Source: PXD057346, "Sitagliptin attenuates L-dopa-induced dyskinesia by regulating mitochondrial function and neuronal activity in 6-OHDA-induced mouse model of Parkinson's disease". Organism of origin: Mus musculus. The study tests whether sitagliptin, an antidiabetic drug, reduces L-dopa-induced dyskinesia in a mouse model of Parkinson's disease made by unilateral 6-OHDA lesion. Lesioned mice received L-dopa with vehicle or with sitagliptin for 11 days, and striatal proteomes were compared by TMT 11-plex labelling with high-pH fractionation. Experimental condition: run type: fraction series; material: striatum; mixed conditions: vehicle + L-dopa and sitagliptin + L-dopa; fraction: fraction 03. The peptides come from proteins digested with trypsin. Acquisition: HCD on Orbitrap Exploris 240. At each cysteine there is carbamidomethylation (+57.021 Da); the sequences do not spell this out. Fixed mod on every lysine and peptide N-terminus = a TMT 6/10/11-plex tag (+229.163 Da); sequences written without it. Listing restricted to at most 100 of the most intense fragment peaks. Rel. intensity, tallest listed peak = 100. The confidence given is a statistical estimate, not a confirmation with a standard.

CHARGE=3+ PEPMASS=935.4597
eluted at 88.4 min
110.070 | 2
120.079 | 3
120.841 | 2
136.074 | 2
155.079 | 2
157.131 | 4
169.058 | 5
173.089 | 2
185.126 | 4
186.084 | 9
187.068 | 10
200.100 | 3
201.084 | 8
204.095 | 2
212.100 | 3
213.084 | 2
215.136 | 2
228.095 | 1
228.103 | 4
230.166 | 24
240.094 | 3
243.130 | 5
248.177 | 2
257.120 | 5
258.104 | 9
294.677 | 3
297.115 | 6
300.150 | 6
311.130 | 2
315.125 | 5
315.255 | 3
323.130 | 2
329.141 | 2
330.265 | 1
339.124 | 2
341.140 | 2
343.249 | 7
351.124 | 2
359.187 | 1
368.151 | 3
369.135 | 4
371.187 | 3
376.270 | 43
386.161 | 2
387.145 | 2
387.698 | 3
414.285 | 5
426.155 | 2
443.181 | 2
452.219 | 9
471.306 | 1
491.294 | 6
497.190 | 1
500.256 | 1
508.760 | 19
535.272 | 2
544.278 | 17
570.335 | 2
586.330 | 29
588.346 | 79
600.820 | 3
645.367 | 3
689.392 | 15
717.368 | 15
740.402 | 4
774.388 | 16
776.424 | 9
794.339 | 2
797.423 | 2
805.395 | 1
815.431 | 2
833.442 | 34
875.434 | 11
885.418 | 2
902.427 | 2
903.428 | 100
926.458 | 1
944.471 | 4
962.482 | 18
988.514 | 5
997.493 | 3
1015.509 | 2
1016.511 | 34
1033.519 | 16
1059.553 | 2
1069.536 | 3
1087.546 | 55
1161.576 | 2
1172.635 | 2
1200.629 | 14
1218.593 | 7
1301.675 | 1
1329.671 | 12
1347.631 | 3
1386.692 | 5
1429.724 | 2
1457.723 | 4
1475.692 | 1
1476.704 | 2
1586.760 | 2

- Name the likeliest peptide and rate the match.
  LAGDMGELALEGAEGQAEGSTPDK (confident, 99%)

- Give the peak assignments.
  {"LA-CO internal": 157.131, "GE-H2O internal": 169.058, "AE-CO internal": 173.089, "LA internal": 185.126, "GQ internal": 186.084, "GE internal": 187.068, "QA internal": 200.100, "AE internal": 201.084, "PD internal": 213.084, "EL-CO internal": 215.136, "tag ion": 230.166, "EGA-H2O internal": 240.094, "EL internal": 243.130, "GQA internal": 257.120, "EGA internal": 258.104, "y3++": 294.677, "EGQ-H2O internal": 297.115, "GEL internal": 300.150, "QAE-H2O internal": 311.130, "EGQ internal": 315.125, "a1": 315.255, "QAE internal": 329.141, "b1": 343.249, "GELA internal": 371.187, "y1": 376.270, "AEGQ internal": 386.161, "EGAE internal": 387.145, "b2": 414.285, "b3": 471.306, "y2": 491.294, "y3-H2O": 570.335, "b4": 586.330, "y3": 588.346, "y4": 689.392, "b5": 717.368, "b6": 774.388, "y5": 776.424, "y6-H2O": 815.431, "y6": 833.442, "a7": 875.434, "b7-H2O": 885.418, "b7": 903.428, "y7-H2O": 944.471, "y7": 962.482, "a8": 988.514, "y8-H2O": 1015.509, "b8": 1016.511, "y8": 1033.519, "a9": 1059.553, "b9-H2O": 1069.536, "b9": 1087.546, "y9": 1161.576, "a10": 1172.635, "b10": 1200.629, "y10": 1218.593, "a11": 1301.675, "b11": 1329.671, "y11": 1347.631, "b12": 1386.692, "a13": 1429.724, "b13": 1457.723, "y13": 1475.692, "y13 iso1": 1476.704, "b14": 1586.760}

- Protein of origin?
  cAMP-dependent protein kinase inhibitor gamma (Pkig, O70139), residues 38 to 61.

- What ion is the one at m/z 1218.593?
  That peak, m/z 1218.593, is y10: the last 10 residues (GQAEGSTPDK), charge 1+.

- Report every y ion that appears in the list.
  y1, y2, y3, y4, y5, y6, y7, y8, y9, y10, y11 and y13.